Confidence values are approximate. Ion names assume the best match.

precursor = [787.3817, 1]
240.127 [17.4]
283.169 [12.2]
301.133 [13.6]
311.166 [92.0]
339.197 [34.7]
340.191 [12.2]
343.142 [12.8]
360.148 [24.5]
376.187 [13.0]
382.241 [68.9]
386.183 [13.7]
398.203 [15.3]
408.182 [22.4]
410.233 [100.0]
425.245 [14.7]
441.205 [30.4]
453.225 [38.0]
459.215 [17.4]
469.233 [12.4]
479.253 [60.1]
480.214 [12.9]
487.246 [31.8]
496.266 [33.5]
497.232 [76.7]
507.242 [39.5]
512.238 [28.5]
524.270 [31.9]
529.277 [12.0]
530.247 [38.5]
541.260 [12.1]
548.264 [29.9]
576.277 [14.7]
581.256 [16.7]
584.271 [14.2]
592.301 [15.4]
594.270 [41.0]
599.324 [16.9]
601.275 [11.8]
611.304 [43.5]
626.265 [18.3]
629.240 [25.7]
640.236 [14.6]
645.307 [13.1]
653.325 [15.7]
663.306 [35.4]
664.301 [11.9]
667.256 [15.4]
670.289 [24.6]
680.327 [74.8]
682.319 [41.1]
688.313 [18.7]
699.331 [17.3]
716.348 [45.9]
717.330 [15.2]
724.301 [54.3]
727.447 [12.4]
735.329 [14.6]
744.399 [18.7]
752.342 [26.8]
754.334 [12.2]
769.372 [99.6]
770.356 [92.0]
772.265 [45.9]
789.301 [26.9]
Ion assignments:
| m/z | ion |
|---|---|
| 548.264 | y6 |
| 716.348 | y8 |
| 240.127 | b3 |
| 311.166 | b4 |
| 410.233 | b5 |
| 524.270 | b6 |
| 611.304 | b7 |
| 360.148 | y4-H2O |
| 459.215 | y5-H2O |
| 530.247 | y6-H2O |
| 601.275 | y7-H2O |
| 699.331 | y8-NH3 |
| 507.242 | b6-NH3 |
| 594.270 | b7-NH3 |
| 680.327 | b8-H2O |
| 283.169 | a4 |
| 382.241 | a5 |
| 769.372 | precursor-H2O |
| 770.356 | precursor-NH3 |
| 339.197 | internal PAAV |
Peptide: APAAVNSSA
Confidence: 99%
Other possibilities: n/a
Modifications: none; Theoretical neutral mass: 786.3872 Da; Error: -16.2 ppm; Source protein: Poly [ADP-ribose] polymerase 1 (PARP1, P09874); Position in protein: 376-384; Precursor neutral mass: 786.374 Da; Residues the ladder does not order: P2-A3, S8-A9

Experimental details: Species sampled: Homo sapiens. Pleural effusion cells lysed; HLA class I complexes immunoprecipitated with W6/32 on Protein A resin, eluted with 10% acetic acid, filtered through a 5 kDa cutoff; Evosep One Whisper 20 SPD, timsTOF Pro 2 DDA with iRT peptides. Protease digestion: not performed. The spectra were recorded on Bruker Daltonics timsTOF series.